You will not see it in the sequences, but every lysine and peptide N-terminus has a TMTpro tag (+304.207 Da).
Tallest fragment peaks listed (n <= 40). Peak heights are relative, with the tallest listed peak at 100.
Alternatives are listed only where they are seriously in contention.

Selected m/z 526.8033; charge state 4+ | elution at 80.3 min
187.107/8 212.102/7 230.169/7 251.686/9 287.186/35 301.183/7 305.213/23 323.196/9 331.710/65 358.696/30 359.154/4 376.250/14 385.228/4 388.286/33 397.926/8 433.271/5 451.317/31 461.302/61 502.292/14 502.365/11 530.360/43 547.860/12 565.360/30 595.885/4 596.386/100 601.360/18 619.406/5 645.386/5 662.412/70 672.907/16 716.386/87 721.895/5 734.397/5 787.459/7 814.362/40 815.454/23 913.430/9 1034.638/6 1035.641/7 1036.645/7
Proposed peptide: AGS[+79.9663]VDVPKPNK
Match confidence: 0.99
Also possible: nothing close
Chemical formula: C72[13C]21H158N17[15N]6O28P | Calculated monoisotopic mass: 2103.1911 Da | Matched intensity: 73% | Bond coverage: 8 of 10 | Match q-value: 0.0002
Fragment ions: 451.317 is y1 | 565.360 is y2 | 662.412 is y3 | 331.710 is y3++ | 547.860 is y4++ | 596.386 is y5++ | 397.926 is y5+++ | 376.250 is b1 | 433.271 is b2 | 814.362 is b5 | 913.430 is b6 | 721.895 is b8++ | 645.386 is y3-NH3 | 323.196 is y3-NH3++ | 502.292 is b3-H3PO4 | 601.360 is b4-H3PO4 | 716.386 is b5-H3PO4 | 815.454 is b6-H3PO4 | 672.907 is b8-H3PO4++ | 212.102 is int(PN) | 502.365 is int(PK-CO) | 530.360 is int(PK) | 305.213 is whole tag

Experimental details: Recorded for this sample: fraction: 5. Protease used: trypsin. Fragmentation used: HCD.